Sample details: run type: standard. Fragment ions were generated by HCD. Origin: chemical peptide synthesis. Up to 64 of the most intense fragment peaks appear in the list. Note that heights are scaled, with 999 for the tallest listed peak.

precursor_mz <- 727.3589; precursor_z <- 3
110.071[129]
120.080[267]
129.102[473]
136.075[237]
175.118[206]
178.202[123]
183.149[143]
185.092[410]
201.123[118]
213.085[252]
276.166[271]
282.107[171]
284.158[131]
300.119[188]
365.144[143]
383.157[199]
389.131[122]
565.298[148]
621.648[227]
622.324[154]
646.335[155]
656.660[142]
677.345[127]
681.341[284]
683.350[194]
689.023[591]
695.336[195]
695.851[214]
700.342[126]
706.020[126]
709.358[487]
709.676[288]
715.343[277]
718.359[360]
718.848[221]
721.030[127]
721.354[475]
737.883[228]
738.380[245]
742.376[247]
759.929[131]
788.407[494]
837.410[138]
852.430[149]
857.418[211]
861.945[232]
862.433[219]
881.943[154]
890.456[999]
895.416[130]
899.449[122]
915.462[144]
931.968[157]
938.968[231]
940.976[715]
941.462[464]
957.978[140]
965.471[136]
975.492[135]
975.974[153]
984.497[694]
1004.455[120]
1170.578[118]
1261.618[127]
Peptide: DPSTGFTLTFKQDHSLETR
Certainty: 99%
Other possibilities: none
Formula: C95H146N26O33
Calculated monoisotopic mass: 2179.0546 Da
Backbone bonds with an ion: 11 of 18
Neutral mass: 2179.055 Da
Residues the ladder does not order: D1-P2, T9-Q12, H14-E17
Fragment matches:
110.071[129] (immonium H)
120.080[267] (immonium F)
129.102[473] (unknown)
136.075[237] (unknown)
175.118[206] (y1)
178.202[123] (unknown)
183.149[143] (unknown)
185.092[410] (a2)
201.123[118] (int(SL))
213.085[252] (b2)
276.166[271] (y2)
282.107[171] (b3-H2O)
284.158[131] (unknown)
300.119[188] (b3)
365.144[143] (unknown)
383.157[199] (b4-H2O)
389.131[122] (unknown)
565.298[148] (unknown)
621.648[227] (unknown)
622.324[154] (unknown)
646.335[155] (unknown)
656.660[142] (y17³⁺)
677.345[127] (unknown)
681.341[284] (y11²⁺)
683.350[194] (unknown)
689.023[591] (unknown)
695.336[195] (unknown)
695.851[214] (unknown)
700.342[126] (unknown)
706.020[126] (unknown)
709.358[487] (unknown)
709.676[288] (unknown)
715.343[277] (unknown)
718.359[360] (unknown)
718.848[221] (unknown)
721.030[127] (unknown)
721.354[475] (precursor-H2O³⁺)
737.883[228] (y12²⁺)
738.380[245] (y12²⁺+i)
742.376[247] (y6)
759.929[131] (unknown)
788.407[494] (y13²⁺)
837.410[138] (unknown)
852.430[149] (unknown)
857.418[211] (y7)
861.945[232] (y14²⁺)
862.433[219] (unknown)
881.943[154] (y15-NH3²⁺)
890.456[999] (y15²⁺)
895.416[130] (unknown)
899.449[122] (unknown)
915.462[144] (unknown)
931.968[157] (y16-H2O²⁺)
938.968[231] (unknown)
940.976[715] (y16²⁺)
941.462[464] (unknown)
957.978[140] (unknown)
965.471[136] (unknown)
975.492[135] (y17-H2O²⁺)
975.974[153] (y17-NH3²⁺)
984.497[694] (y17²⁺)
1004.455[120] (unknown)
1170.578[118] (unknown)
1261.618[127] (unknown)